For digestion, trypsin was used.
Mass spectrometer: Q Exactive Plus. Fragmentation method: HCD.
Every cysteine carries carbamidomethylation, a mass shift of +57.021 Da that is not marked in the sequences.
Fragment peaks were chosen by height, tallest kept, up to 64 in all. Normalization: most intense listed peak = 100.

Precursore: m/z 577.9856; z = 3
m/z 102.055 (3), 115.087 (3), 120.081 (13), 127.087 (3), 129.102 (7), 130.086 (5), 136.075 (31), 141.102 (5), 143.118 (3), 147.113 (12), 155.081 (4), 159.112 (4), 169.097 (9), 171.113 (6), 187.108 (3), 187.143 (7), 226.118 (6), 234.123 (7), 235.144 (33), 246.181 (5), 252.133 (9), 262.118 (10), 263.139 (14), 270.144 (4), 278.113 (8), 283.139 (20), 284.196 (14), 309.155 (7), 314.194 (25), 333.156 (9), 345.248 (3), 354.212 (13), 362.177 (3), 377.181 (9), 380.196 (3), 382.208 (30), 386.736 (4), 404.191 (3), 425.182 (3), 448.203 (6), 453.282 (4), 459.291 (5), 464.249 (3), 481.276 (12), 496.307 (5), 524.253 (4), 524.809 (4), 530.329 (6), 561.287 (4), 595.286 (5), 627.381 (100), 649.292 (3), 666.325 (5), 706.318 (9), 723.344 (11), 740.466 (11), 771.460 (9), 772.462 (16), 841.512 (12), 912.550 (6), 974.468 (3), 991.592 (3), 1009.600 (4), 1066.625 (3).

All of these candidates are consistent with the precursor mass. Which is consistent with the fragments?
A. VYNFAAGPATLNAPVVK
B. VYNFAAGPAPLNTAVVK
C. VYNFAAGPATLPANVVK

Chosen: C (VYNFAAGPATLPANVVK). Ion types: b and y; matched: 16 for A, 13 for B and 18 for C.

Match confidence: 99%
Interpreted peaks:
120.08,immonium F
127.09,int. GP-CO
129.10,y1-H2O
130.09,y1-NH3
136.08,immonium Y
141.10,int. PA-CO
147.11,y1
155.08,int. GP
169.10,int. PA
226.12,int. AGP
234.12,int. NF-CO
235.14,a2
246.18,y2
252.13,int. PAT-H2O
262.12,int. NF
263.14,b2
270.14,int. PAT
278.11,int. YN
283.14,int. PAN
314.19,y6++
333.16,int. NFA
345.25,y3
377.18,b3
382.21,int. PANV
404.19,int. NFAA
425.18,int. YNF
459.29,y4
481.28,int. PANVV
524.25,b4
524.81,y11-H2O++
530.33,y5
595.29,b5
627.38,y6
649.29,b6-NH3
666.33,b6
706.32,b7-NH3
723.34,b7
740.47,y7
841.51,y8
912.55,y9
974.47,b10-H2O
991.59,y10-H2O
1009.60,y10
1066.63,y11